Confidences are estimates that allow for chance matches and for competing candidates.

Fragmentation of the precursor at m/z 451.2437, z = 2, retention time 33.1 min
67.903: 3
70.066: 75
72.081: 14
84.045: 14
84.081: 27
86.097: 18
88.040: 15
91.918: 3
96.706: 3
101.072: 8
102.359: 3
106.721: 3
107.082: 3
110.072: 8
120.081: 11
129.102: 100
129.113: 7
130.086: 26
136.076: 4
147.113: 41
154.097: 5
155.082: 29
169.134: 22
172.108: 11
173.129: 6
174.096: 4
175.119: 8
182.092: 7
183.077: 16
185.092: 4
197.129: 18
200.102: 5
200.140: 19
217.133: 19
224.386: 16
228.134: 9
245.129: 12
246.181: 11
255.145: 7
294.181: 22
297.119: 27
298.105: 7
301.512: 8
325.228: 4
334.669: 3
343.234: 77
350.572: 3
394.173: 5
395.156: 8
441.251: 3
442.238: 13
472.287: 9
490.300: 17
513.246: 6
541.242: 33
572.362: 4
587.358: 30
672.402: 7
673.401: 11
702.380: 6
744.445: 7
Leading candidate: QADPFPVK, firm
Chemical formula: C42H64N10O12
Theoretical neutral mass: 900.4705 Da
Error: +2.6 ppm
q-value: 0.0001
Protein match: 4-hydroxyphenylpyruvate dioxygenase (hppD, A0ABY6I8Q6)
Position in protein: 14-21
Protein's organism: Streptomyces peucetius
Annotated peaks:
m/z 147.113: y_1
m/z 246.181: y_2
m/z 343.234: y_3
m/z 490.300: y_4
m/z 587.358: y_5
m/z 294.181: y_5(2+)
m/z 702.380: y_6
m/z 200.102: b_2
m/z 129.102: y_1-18
m/z 130.086: y_1-17
m/z 182.092: b_2-18
m/z 183.077: b_2-17
m/z 297.119: b_3-18
m/z 298.105: b_3-17
m/z 394.173: b_4-18
m/z 395.156: b_4-17
m/z 541.242: b_5-18
m/z 101.072: a_1
m/z 172.108: a_2
m/z 442.238: p-18(2+)
m/z 169.134: int(PV-28)
m/z 197.129: int(PV)
m/z 217.133: int(PF-28)
m/z 245.129: int(PF)
m/z 441.251: int(PFPV)
m/z 70.066: immonium P
m/z 72.081: immonium V
m/z 84.045: immonium Q-17
m/z 84.081: immonium K-17
m/z 88.040: immonium D
m/z 120.081: immonium F

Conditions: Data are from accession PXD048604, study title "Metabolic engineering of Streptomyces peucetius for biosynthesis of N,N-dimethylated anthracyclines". Source species: Streptomyces peucetius subsp. caesius. The digestion used trypsin. Instrument: Q Exactive HF; fragmentation: HCD.